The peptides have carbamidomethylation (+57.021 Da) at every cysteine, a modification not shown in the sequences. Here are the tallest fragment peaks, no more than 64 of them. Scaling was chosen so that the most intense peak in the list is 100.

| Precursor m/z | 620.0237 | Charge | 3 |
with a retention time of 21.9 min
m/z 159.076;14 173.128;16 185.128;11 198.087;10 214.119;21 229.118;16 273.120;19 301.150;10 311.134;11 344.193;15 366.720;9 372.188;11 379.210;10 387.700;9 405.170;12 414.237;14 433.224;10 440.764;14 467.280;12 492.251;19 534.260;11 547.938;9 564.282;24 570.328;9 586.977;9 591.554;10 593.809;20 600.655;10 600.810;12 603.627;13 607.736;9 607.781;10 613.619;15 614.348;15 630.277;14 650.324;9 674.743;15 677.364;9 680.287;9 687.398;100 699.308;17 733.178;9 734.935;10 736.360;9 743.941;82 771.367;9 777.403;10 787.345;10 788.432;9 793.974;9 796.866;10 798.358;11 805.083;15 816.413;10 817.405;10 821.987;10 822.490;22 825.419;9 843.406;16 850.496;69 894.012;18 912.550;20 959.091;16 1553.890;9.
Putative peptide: ASGGVLPNIHPELLAKK[GG]
Probability correct: 70%
Alternatives: ASGGVLPNIHPELLAK[GG]K [20%]
Positional isomers that this scan does not fully resolve.
From protein: Core histone macro-H2A.1 (MACROH2A1, O75367); Location: 101-117; Species: Homo sapiens; Neutral mass: 1857.049 Da
Peak annotations (first sequence): 159.08 (b2), 198.09 (b3-H2O), 214.12 (int GGV), 273.12 (b4), 301.15 (int SGGV), 344.19 (a5), 372.19 (b5), 614.35 (p-NH3+++), 687.40 (y11++), 734.94 (y12-H2O++), 743.94 (y12++), 821.99 (y14++), 850.50 (y15++), 894.01 (y16++), 912.55 (y7)

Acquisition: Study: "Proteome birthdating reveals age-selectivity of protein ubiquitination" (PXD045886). The sample is from Homo sapiens. Sample conditions: treatment: vehicle (DMSO). The sample was digested using trypsin. Fragmentation was carried out by HCD, with Orbitrap Fusion Lumos as the instrument.